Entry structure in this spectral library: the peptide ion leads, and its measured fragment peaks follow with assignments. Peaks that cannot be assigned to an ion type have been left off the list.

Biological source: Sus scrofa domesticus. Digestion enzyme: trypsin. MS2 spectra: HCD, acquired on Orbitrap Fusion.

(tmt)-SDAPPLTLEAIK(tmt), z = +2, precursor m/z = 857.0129
[183.1491, 10] <internal-PL-CO>
[211.1438, 8] <internal-PL>
[230.1700, 100] <whole tag>
[314.1732, 6] <internal-LEA>
[317.2023, 9] <b1>
[376.2759, 73] <y1>
[432.2297, 95] <b2>
[475.2717, 11] <a3>
[489.3605, 44] <y2>
[503.2670, 51] <b3>
[560.3980, 19] <y3>
[600.3190, 14] <b4>
[605.8850, 20] <y9(2+)>
[651.3698, 8] <internal-PPLTLE>
[689.4396, 11] <y4>
[802.5255, 9] <y5>
[810.4573, 11] <b6>
[903.5730, 14] <y6>
[911.5046, 6] <b7>
[1113.7107, 15] <y8>
[1153.6328, 10] <b9>
[1210.7638, 24] <y9>
[1224.6697, 8] <b10>
[1281.7993, 7] <y10>
Conf.: 0.99

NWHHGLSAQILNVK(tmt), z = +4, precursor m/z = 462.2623
[101.0709, 12] <imm(Q)>
[110.0712, 60] <imm(H)>
[159.0764, 6] <internal-SA>
[159.0916, 9] <imm(W)>
[230.1700, 60] <whole tag>
[273.1344, 11] <a2>
[275.1247, 9] <internal-HH>
[316.6387, 4] <b5(2+)>
[364.6671, 5] <b6-NH3(2+)>
[373.1804, 7] <b6(2+)>
[376.2755, 100] <y1>
[407.6906, 19] <b7-H2O(2+)>
[416.6958, 14] <b7(2+)>
[420.1778, 5] <b3-H2O>
[438.1880, 14] <b3>
[443.2086, 10] <b8-H2O(2+)>
[452.2148, 9] <b8(2+)>
[475.3438, 28] <y2>
[516.2440, 9] <b9(2+)>
[547.2516, 4] <a4>
[572.3600, 17] <y3-NH3>
[575.2466, 8] <b4>
[589.3864, 47] <y3>
[620.3246, 4] <b11-H2O(2+)>
[632.2676, 11] <b5>
[685.4446, 6] <y4-NH3>
[717.3558, 5] <a6>
[745.3512, 11] <b6>
[814.3721, 13] <b7-H2O>
[832.3835, 4] <b7>
[885.4084, 13] <b8-H2O>
[903.4202, 10] <b8>
[1031.4785, 11] <b9>
Conf.: 0.99

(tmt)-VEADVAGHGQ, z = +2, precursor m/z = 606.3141
[102.0548, 3] <imm(E)>
[110.0711, 100] <imm(H)>
[167.0925, 16] <internal-GH-CO>
[187.0710, 4] <y2-NH3>
[195.0873, 21] <internal-GH>
[204.0977, 3] <y2>
[230.1699, 27] <whole tag>
[252.1089, 9] <internal-GHG>
[266.1243, 4] <internal-AGH>
[301.2434, 8] <a1>
[323.1463, 3] <y3-H2O>
[329.2379, 8] <b1>
[341.1564, 12] <y3>
[398.1779, 4] <y4>
[458.2807, 9] <b2>
[469.2149, 4] <y5>
[504.7693, 8] <b8(2+)>
[529.3179, 6] <b3>
[533.2801, 11] <b9(2+)>
[568.2831, 3] <y6>
[597.3082, 9] <precursor-H2O(2+)>
[644.3442, 72] <b4>
[715.4215, 5] <a5>
[743.4124, 32] <b5>
[814.4492, 35] <b6>
[871.4702, 79] <b7>
Conf.: 0.99

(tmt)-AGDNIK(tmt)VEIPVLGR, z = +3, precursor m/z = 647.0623
[158.0922, 10] <y1-NH3>
[175.1186, 30] <y1>
[230.1698, 100] <whole tag>
[273.2120, 10] <a1>
[301.2071, 13] <b1>
[473.2551, 56] <b3>
[529.3235, 33] <b6(2+)>
[541.3448, 36] <y5>
[578.8578, 16] <b7(2+)>
[587.2979, 16] <b4>
[643.3781, 72] <b8(2+)>
[654.4280, 25] <y6>
[699.9197, 35] <b9(2+)>
[733.9647, 28] <y11(2+)>
[748.4443, 9] <b10(2+)>
[783.4707, 18] <y7>
[797.9807, 16] <b11(2+)>
[882.5329, 23] <y8>
Conf.: 0.99

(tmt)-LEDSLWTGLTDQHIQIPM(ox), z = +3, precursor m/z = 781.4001
[101.0709, 5] <imm(Q)>
[110.0711, 36] <imm(H)>
[159.0913, 25] <imm(W)>
[166.0529, 22] <y1>
[199.1071, 25] <y2-CH4SO>
[230.1697, 37] <whole tag>
[263.1057, 100] <y2>
[343.2544, 8] <b1>
[379.2079, 5] <internal-QHI>
[587.3234, 15] <b3>
[674.3557, 14] <b4>
[759.4485, 6] <a5>
[787.4394, 27] <b5>
[854.9279, 5] <b13-NH3(2+)>
[863.4326, 8] <b13(2+)>
[973.5184, 13] <b6>
[983.9977, 5] <b15(2+)>
[1460.7407, 5] <b11>
Conf.: 0.98

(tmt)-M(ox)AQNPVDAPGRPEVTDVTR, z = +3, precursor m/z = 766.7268
[175.1187, 28] <y1>
[230.1699, 52] <whole tag>
[259.1401, 4] <y2-NH3>
[312.1548, 8] <internal-PVD>
[375.2347, 32] <y3>
[512.3028, 8] <b3-CH4SO>
[613.8248, 6] <y11(2+)>
[626.3458, 24] <b4-CH4SO>
[640.3439, 3] <y12-H2O(2+)>
[640.8394, 8] <y12-NH3(2+)>
[649.3466, 86] <y12(2+)>
[690.3376, 5] <b4>
[745.3958, 100] <precursor-CH4SO(3+)>
[886.4561, 4] <b6>
[916.4752, 18] <y8>
[925.9723, 4] <y17(2+)>
[937.4924, 30] <b7-CH4SO>
[961.4872, 13] <y18(2+)>
[1001.4896, 4] <b7>
[1008.5268, 7] <b8-CH4SO>
[1209.6140, 4] <y11-NH3>
Conf.: 0.99